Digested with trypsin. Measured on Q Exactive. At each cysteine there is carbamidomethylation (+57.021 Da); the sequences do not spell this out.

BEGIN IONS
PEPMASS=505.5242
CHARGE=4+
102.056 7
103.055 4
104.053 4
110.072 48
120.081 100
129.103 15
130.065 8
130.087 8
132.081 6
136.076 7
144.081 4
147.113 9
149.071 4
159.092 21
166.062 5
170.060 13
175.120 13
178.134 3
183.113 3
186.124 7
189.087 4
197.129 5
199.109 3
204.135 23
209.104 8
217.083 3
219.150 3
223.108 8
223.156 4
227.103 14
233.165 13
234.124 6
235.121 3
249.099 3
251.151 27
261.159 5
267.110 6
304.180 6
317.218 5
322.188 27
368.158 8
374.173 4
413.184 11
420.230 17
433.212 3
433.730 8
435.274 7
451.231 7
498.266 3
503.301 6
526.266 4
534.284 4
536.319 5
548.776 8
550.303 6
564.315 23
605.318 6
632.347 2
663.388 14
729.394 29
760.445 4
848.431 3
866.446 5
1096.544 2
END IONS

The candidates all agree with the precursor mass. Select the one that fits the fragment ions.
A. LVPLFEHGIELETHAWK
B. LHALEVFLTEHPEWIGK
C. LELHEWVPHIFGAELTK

Select B (LHALEVFLTEHPEWIGK). b and y ions matched to peaks: 1 for A, 16 for B and 1 for C.

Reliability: very strong, 99%
Assigned peaks:
immonium E 102.056
immonium H 110.072
immonium F 120.081
y1-H2O 129.103
y1-NH3 130.087
y1 147.113
immonium W 159.092
y2-H2O 186.124
internal-PE-CO 199.109
y2 204.135
internal-HA 209.104
a2 223.156
internal-PE 227.103
internal-FL-CO 233.165
internal-HP 235.121
internal-EH-H2O 249.099
b2 251.151
internal-FL 261.159
internal-EH 267.110
b3-H2O 304.180
y3 317.218
b3 322.188
internal-TEH 368.158
internal-PEW 413.184
y7++ 433.730
b4 435.274
internal-HALE 451.231
y4 503.301
internal-PEWI 526.266
a5 536.319
y9++ 548.776
b5 564.315
y10++ 605.318
y5 632.347
b6 663.388
y6 729.394
y7 866.446
y9 1096.544